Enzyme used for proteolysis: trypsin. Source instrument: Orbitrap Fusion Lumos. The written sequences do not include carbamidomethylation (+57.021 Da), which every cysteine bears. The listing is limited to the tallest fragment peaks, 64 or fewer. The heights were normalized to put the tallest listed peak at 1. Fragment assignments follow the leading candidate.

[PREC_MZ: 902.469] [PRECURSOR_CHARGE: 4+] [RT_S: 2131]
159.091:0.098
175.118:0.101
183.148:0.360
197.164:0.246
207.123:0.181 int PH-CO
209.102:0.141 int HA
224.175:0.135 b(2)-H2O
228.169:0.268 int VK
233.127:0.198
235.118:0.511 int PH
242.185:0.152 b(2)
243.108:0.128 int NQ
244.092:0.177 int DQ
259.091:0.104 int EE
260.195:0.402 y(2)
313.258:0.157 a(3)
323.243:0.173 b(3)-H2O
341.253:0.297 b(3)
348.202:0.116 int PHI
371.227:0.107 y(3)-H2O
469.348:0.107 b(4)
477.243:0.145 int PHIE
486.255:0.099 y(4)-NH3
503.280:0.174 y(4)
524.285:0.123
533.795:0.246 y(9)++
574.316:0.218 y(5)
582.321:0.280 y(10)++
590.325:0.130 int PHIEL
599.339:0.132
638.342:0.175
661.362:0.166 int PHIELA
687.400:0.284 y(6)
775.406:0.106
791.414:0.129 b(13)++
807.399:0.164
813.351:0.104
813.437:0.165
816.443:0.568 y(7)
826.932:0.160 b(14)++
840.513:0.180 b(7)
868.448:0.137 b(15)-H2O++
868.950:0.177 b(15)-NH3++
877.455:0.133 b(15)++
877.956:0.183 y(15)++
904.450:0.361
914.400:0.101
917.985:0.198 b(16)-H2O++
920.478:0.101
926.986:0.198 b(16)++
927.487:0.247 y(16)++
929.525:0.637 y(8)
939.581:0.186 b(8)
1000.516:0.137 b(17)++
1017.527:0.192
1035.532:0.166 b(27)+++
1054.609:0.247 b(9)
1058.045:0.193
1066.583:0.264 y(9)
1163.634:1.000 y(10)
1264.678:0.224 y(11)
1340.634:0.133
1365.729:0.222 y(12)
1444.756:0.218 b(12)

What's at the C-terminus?
Lysine (K).

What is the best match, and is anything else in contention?
1. KIVKEEIVDQFDHATVFNQTTPHIELANELK - confident

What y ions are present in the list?
y2, y4, y5, y6, y7, y8, y9, y10, y11, y12, y15 and y16.

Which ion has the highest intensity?
The ion y(10) gives the peak at m/z 1163.634; it corresponds to the last 10 residues (PHIELANELK), charge 1+.

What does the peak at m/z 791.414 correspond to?
Peak m/z 791.414 -> b(13)++: the first 13 residues (KIVKEEIVDQFDH), charge 2+.

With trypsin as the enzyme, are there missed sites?
The missed-cleavage count is 2, with no cut after K1 and K4.